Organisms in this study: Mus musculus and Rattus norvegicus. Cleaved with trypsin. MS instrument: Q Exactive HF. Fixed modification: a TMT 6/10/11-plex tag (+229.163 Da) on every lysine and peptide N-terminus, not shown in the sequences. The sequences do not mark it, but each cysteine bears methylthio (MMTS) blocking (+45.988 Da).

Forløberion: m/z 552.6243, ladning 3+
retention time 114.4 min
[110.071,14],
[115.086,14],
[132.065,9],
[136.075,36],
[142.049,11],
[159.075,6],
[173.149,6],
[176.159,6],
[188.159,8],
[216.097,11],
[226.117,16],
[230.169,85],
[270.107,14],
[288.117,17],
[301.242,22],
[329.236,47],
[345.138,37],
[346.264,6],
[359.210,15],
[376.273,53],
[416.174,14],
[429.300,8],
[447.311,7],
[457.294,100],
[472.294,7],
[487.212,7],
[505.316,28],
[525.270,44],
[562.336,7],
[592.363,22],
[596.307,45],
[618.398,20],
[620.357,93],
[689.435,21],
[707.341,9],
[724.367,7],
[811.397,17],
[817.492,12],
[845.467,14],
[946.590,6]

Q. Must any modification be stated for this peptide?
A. No modification to report.

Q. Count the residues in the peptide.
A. The peptide is 10 residues long.

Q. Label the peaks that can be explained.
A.
* 136.075 = imm(Y)
* 216.097 = int(QS)
* 226.117 = int(PQ)
* 230.169 = tag ion
* 301.242 = a1
* 329.236 = b1
* 376.273 = y1
* 429.300 = a2
* 457.294 = b2
* 525.270 = y2
* 592.363 = a3
* 596.307 = y3
* 620.357 = b3
* 707.341 = y4-NH3
* 724.367 = y4
* 811.397 = y5
* 845.467 = b5

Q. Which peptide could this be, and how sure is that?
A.
1. VQYPQSQACK	confident

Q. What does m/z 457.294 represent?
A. You are looking at b2 at m/z 457.294, which corresponds to the first 2 residues (VQ), charge 1+.